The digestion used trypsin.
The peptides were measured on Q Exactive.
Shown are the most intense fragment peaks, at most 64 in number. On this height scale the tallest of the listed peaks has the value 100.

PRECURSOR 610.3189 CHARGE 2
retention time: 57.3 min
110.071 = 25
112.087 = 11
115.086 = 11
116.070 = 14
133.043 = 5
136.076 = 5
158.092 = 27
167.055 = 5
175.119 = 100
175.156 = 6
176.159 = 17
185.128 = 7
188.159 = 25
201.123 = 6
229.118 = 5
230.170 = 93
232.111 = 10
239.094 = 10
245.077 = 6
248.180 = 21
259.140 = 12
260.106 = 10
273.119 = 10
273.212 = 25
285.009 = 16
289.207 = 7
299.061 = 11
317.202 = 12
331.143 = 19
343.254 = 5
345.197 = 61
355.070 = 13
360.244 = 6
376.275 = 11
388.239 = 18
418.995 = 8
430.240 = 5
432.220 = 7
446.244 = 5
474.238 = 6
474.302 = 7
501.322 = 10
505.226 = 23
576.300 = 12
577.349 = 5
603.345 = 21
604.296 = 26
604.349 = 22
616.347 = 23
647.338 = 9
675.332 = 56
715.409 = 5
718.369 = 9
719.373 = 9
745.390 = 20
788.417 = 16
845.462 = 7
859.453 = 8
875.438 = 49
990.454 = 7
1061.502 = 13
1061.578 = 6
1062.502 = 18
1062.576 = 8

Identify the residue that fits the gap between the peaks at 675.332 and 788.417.
Subtraction gives 113.085, which matches the residue mass of leucine or isoleucine (L/I) (113.084).

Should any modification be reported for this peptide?
Yes. Modification(s): a TMT 6/10/11-plex tag on the N-terminus, deamidation on N1 and carbamidomethylation on C2.

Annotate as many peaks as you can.
112.09,immonium R-NH3
133.04,immonium C(cam)
158.09,y1-NH3
175.12,y1
185.13,internal AI
230.17,whole tag
232.11,internal C(cam)V-CO
260.11,internal C(cam)V
273.12,y2-NH3
317.20,a1
331.14,internal C(cam)VA
345.20,b1
432.22,y4
505.23,b2
576.30,a3
604.30,b3
647.34,a4
675.33,b4
715.41,y7
788.42,b5
859.45,b6
875.44,y8

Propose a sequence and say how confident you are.
(tmt)-N(deam)C(cam)VAIAADR 0.99

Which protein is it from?
Proteasome subunit beta type-3 (PSMB3, P49720), residues 18 to 26.